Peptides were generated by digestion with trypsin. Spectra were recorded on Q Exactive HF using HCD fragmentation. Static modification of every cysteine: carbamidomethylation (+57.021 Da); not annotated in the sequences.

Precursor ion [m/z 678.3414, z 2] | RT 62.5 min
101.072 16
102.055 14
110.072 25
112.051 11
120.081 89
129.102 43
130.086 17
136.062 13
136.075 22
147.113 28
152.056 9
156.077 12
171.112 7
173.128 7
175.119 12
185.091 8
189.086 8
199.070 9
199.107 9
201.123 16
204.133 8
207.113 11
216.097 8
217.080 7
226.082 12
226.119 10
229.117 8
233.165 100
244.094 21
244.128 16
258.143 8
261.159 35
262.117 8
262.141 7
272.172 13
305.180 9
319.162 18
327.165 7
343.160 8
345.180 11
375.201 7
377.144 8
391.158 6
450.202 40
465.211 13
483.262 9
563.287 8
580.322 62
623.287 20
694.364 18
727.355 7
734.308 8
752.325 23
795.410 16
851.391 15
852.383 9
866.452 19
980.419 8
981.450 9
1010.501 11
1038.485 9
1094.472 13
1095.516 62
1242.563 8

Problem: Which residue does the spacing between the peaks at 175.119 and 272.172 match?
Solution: A difference of 97.053 is observed; it matches proline (P), residue mass 97.053.

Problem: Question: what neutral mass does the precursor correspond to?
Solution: Result 1354.668 Da; calc: (m/z − 1.00728) × 2.

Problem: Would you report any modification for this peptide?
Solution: No.

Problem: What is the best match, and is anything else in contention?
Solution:
1. IFGGDATNPPNPR - 99%

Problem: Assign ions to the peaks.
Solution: 120.08: Imm-F, 175.12: y1, 216.10: internal TN, 233.17: a2, 244.09: internal GDA, 261.16: b2, 262.12: internal FGG, 272.17: y2, 375.20: b4, 377.14: internal FGGD, 483.26: y4, 563.29: y5-NH3, 580.32: y5, 694.36: y6, 795.41: y7, 866.45: y8, 1038.49: y10, 1095.52: y11, 1242.56: y12
Apparently also in the isolation window: LFNEVEGTCTGK (2+), giving 147.11: y1, 204.13: y2, 305.18: y3, 465.21: y4, 752.33: y7, 851.39: y8, 1094.47: y10